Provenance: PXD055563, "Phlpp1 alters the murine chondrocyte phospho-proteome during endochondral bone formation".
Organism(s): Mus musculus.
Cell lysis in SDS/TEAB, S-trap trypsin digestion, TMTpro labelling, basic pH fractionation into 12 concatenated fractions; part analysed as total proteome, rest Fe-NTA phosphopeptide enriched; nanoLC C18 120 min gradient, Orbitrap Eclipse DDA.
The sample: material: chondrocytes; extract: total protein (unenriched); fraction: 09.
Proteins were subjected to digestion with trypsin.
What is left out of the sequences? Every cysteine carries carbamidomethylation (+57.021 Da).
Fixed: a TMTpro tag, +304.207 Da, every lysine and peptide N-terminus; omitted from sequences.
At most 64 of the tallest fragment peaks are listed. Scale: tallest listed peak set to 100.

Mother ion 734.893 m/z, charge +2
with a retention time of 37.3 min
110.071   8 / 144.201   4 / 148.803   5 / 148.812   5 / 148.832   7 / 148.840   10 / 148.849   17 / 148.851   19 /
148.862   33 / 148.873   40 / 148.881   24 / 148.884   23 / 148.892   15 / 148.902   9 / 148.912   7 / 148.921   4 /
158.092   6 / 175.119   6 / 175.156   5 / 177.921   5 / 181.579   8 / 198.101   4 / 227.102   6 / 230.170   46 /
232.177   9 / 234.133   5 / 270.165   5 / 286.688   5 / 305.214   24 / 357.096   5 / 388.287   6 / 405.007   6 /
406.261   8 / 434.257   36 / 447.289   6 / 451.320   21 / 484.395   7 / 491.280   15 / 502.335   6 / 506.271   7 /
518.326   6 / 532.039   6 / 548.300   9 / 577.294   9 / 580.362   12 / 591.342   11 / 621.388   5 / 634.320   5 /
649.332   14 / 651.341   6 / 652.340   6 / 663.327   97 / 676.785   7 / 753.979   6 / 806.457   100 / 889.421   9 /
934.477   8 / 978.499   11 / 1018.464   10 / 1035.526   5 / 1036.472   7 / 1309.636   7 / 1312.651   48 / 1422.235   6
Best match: EGGDPEEK, 0.99
Chemical formula: C50[13C]14H103N11[15N]4O23
Theoretical neutral mass: 1467.7702 Da
Bonds covered: 6 of 7
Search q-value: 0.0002
Species: Mus musculus
Measured neutral mass: 1467.771 Da
Residues the ladder does not order: P5-E6
Assigned peaks:
ion	m/z
y1	451.320
y2	580.362
y4	806.457
y6	978.499
y7	1035.526
b1	434.257
b2	491.280
b3	548.300
b4	663.327
b6	889.421
b7	1018.464
a1	406.261
tag ion	305.214